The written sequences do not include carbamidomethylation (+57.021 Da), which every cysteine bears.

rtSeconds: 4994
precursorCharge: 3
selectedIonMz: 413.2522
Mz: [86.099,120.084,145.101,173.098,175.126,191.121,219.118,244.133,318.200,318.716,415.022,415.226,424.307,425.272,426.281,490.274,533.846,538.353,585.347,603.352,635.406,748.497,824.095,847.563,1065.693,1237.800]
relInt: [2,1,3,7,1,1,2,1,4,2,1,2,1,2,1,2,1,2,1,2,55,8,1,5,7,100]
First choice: TAAFVLPILHR
ID confidence: almost certain, 99%
Modified residues: none
Precursor mass error: +0.4 ppm
Explained intensity: 39%
Neutral mass: 1236.735 Da
Stretches of unproven order: T1-A3, L9-R11
Ions assigned:
m/z 86.099: immonium L/I
m/z 120.084: immonium F
m/z 145.101: a(2)
m/z 244.133: b(3)
m/z 425.272: y(3)
m/z 490.274: b(5)
m/z 538.353: y(4)
m/z 585.347: b(6)-H2O
m/z 603.352: b(6)
m/z 635.406: y(5)
m/z 748.497: y(6)
m/z 847.563: y(7)

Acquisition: The sample was sourced from Pseudomonas fluorescens. Sample details: material: cells; medium: BHI broth; time: 24 h growth; extract: whole-cell lysate, tryptic digest. Peptides were produced with trypsin as the protease. Instrument: TripleTOF 6600.